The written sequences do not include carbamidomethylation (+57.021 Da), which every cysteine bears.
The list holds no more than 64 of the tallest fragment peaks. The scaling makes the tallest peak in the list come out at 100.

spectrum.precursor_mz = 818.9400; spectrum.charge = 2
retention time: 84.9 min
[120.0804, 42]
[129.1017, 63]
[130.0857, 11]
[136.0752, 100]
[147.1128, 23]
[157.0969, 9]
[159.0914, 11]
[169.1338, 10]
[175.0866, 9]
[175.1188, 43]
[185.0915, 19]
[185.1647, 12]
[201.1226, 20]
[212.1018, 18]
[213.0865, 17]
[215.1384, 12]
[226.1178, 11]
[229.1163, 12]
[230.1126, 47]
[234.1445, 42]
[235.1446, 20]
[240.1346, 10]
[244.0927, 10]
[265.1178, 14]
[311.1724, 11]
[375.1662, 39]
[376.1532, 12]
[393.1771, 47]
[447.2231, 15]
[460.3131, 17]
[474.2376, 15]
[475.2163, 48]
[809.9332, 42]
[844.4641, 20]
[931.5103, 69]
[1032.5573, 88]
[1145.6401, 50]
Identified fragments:
ion	m/z
y1 +K	147.1128
y2 +S	234.1445
y4 +LI	460.3131
y9	931.5103
y10 +T	1032.5573
y11 +L	1145.6401
b2 +QT	230.1126
b3 +Y	393.1771
y1-H2O	129.1017
y1-NH3	130.0857
b2-H2O	212.1018
b2-NH3	213.0865
b3-H2O	375.1662
b3-NH3	376.1532
b4-H2O	474.2376
b4-NH3	475.2163
p-H2O²⁺	809.9332
IS internal	201.1226
LT internal	215.1384
DL internal	229.1163
TY internal	265.1178
imm(Y)	136.0752
Leading candidate: QTYVLTGIEGDLISK - firm
Formula: C73H121N17O25 | Precursor error: -4.0 ppm | Share of listed intensity explained: 76% | Backbone bonds with an ion: 8 of 14 | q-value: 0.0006 | Taxon: Phaeocystis antarctica | Order not shown by the fragments: Q1-T2, G7-D11

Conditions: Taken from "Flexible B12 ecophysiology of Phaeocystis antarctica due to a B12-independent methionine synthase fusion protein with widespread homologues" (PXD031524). Organism: Phaeocystis antarctica. Proteolysis was carried out with trypsin. Instrument used: Q Exactive.